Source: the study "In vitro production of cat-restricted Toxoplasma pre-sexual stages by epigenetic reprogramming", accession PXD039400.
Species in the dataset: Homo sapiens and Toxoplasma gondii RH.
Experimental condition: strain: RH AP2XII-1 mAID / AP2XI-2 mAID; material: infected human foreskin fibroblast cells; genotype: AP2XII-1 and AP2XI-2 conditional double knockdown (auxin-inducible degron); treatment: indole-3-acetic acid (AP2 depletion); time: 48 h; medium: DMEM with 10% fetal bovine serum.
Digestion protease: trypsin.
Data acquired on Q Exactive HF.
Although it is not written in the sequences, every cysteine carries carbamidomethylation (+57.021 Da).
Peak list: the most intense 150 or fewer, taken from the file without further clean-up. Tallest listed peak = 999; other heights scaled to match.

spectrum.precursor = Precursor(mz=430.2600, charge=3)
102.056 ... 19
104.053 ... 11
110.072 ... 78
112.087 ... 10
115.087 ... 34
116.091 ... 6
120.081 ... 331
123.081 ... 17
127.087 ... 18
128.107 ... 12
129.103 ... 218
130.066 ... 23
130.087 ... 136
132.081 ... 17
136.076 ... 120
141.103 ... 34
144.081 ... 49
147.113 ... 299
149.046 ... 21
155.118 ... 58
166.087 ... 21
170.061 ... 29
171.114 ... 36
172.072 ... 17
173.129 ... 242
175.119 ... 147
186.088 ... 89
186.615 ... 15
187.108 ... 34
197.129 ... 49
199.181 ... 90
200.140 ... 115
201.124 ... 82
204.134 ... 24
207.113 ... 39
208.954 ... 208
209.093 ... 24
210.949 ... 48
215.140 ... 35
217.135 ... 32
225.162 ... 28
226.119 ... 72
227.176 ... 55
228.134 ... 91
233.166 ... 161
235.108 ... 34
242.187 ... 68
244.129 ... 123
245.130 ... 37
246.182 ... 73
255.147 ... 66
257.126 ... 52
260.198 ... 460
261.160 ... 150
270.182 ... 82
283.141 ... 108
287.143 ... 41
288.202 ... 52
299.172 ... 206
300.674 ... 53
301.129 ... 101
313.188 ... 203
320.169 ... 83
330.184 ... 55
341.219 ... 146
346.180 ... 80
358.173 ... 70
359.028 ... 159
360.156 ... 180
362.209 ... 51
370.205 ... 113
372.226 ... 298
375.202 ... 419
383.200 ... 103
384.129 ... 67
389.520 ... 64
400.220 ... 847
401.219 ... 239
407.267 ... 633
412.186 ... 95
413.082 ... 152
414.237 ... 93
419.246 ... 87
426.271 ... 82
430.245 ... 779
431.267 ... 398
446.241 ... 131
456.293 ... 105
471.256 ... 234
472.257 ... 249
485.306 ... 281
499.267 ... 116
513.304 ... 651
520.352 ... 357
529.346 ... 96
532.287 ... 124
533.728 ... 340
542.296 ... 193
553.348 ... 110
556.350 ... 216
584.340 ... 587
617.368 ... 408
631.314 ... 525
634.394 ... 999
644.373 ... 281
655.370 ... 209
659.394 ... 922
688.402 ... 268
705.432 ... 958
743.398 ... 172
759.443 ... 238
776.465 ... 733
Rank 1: DKGVIAANLFLK (very high, 99%)
Monoisotopic mass: 1287.7551 Da
Backbone bonds with an ion: 9 of 11
Neutral mass: 1287.758 Da
Marked peaks: [(120.081, "immonium F"), (129.103, "y1-H2O+"), (130.087, "y1-NH3+"), (147.113, "y1+"), (186.088, "int(AN)"), (200.140, "int(NL-CO)"), (204.134, "y3++"), (226.119, "b2-H2O+"), (228.134, "int(NL)"), (233.166, "int(LF-CO)"), (242.187, "y2-H2O+"), (244.129, "b2+"), (245.130, "b2+ isotope"), (257.126, "int(AAN)"), (260.198, "y2+"), (261.160, "int(LF)"), (270.182, "int(GVI)"), (283.141, "b3-H2O+"), (299.172, "int(ANL)"), (341.219, "int(GVIA)"), (372.226, "a4+"), (375.202, "int(NLF)"), (400.220, "b4+"), (407.267, "y3+"), (446.241, "int(ANLF)"), (485.306, "a5+"), (513.304, "b5+"), (520.352, "y4+"), (556.350, "a6+"), (584.340, "b6+"), (617.368, "y5-NH3+"), (634.394, "y5+"), (688.402, "y6-NH3+"), (705.432, "y6+"), (759.443, "y7-NH3+"), (776.465, "y7+")]